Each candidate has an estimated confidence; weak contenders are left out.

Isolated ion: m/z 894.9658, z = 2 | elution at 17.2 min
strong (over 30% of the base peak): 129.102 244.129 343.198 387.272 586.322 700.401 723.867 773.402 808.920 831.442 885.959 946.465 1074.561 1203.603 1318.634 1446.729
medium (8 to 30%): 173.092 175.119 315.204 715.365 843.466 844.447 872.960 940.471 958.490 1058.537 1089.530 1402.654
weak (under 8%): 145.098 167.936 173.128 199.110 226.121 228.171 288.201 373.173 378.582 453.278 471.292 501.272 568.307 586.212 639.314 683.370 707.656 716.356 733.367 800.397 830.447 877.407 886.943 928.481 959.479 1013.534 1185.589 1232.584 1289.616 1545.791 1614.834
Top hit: TAAVKDEKDMPTDVIR (0.99)
Modifications: none | Precursor mass error: +4.6 ppm | Matched intensity: 88% | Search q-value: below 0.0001 | Protein match: GreA/GreB family elongation factor (Celly_1162, F0RFP2) | Protein positions: 44-59 | Organism: Cellulophaga lytica | Observed mass: 1787.917 Da | Residues whose order the peaks leave open: P11-D13
Explained peaks:
a_2	145.098
b_2	173.092
y_1	175.119
PT internal	199.110
b_3-18	226.121
VK internal	228.171
b_3	244.129
y_2	288.201
a_4	315.204
b_4	343.198
KDE internal	373.173
y_3	387.272
b_5-18	453.278
b_5	471.292
b_6-18	568.307
b_6	586.322
y_6-17	683.370
y_6	700.401
b_7	715.365
y_12(2+)	723.867
y_13(2+)	773.402
y_14-17(2+)	800.397
y_14(2+)	808.920
y_7	831.442
b_8	843.466
y_15(2+)	844.447
parent-18(2+)	885.959
b_9-18	940.471
y_8	946.465
b_9	958.490
y_9	1074.561
b_10	1089.530
y_10-18	1185.589
y_10	1203.603
y_11	1318.634
b_13	1402.654
y_12	1446.729
y_13	1545.791

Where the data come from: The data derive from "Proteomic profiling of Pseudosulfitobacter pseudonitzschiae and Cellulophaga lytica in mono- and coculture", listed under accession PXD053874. Organisms in this study: Cellulophaga lytica and Pseudosulfitobacter pseudonitzschiae. Conditions of this sample: material: cells from agar colonies; medium: RMAR agar (1.2% agar). Cleaved with trypsin. Instrument and fragmentation method: Orbitrap Exploris 480, HCD.